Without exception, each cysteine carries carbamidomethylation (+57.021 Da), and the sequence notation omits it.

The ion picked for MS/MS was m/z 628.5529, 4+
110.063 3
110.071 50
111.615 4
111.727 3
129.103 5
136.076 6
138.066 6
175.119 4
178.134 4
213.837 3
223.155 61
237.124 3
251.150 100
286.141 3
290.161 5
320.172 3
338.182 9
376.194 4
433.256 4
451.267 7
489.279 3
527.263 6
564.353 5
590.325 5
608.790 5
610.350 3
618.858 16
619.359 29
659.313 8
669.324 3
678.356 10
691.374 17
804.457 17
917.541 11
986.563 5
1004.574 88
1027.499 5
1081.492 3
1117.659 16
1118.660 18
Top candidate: KTFYEPGEEITYSCKPGYVSR
Estimated probability: 90%
Mods: only the fixed ones
Formula: C113H167N27O36S
Calculated monoisotopic mass: 2510.1788 Da
Matched intensity: 8%
Bond coverage: 7 of 20
Protein match: Beta-2-glycoprotein 1 (APOH, P02749)
Protein's organism: Homo sapiens
Precursor neutral mass: 2510.182 Da
Annotation:
110.063 3 none
110.071 50 none
111.615 4 none
111.727 3 none
129.103 5 none
136.076 6 imm Y
138.066 6 none
175.119 4 y1
178.134 4 none
213.837 3 none
223.155 61 none
237.124 3 none
251.150 100 none
286.141 3 none
290.161 5 none
320.172 3 none
338.182 9 none
376.194 4 none
433.256 4 none
451.267 7 none
489.279 3 none
527.263 6 y9^2+
564.353 5 none
590.325 5 none
608.790 5 y10^2+
610.350 3 none
618.858 16 none
619.359 29 none
659.313 8 y11^2+
669.324 3 b5
678.356 10 y6
691.374 17 none
804.457 17 none
917.541 11 none
986.563 5 none
1004.574 88 none
1027.499 5 none
1081.492 3 b9
1117.659 16 none
1118.660 18 none

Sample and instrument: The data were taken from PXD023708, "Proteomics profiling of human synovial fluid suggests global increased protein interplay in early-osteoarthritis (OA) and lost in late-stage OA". The sample comes from Homo sapiens. Conditions of this sample: material: synovial fluid; clinical group: knee osteoarthritis. Digestion protease: trypsin. Fragmentation by HCD; spectra measured on Q Exactive HF-X.